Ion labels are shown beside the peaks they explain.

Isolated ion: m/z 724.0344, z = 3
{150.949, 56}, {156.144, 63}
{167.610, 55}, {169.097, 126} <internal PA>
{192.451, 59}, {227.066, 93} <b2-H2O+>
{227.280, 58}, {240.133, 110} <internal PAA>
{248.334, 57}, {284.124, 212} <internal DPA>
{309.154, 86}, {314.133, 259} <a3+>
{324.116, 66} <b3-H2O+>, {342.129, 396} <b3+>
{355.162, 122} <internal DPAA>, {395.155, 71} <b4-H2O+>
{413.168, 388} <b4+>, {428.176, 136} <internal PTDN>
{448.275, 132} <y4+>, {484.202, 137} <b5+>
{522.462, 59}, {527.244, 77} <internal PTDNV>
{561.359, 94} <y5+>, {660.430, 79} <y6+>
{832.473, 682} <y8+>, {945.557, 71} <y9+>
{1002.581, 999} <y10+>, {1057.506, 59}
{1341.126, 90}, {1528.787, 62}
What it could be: {"[Acetyl]-SDPAASAPTDNVGLGDVLSTLK": "good, 90%"}
Modified residues: acetylation on the N-terminus
Precursor mass error: +0.6 ppm
Neutral mass: 2169.081 Da
Residues whose order the peaks leave open: S1-P3, S6-V12, G15-D16, S19-K22

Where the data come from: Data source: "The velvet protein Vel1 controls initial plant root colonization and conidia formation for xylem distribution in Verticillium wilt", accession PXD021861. The biological source of the sample is Verticillium dahliae JR2. The study characterises the four velvet proteins of the plant-pathogenic fungus Verticillium dahliae (Vel1, Vel2, Vel3, Vos1) in development, secondary metabolism and tomato infection. For the proteomics part, GFP-tagged velvet proteins were affinity-purified from vegetative mycelium with GFP-Trap beads and compared with free GFP and wild-type controls to find interaction partners. Protein digestion was performed with trypsin. For these measurements the instrument was Q Exactive HF. Charge deconvolution was applied to those fragments whose charge was readable.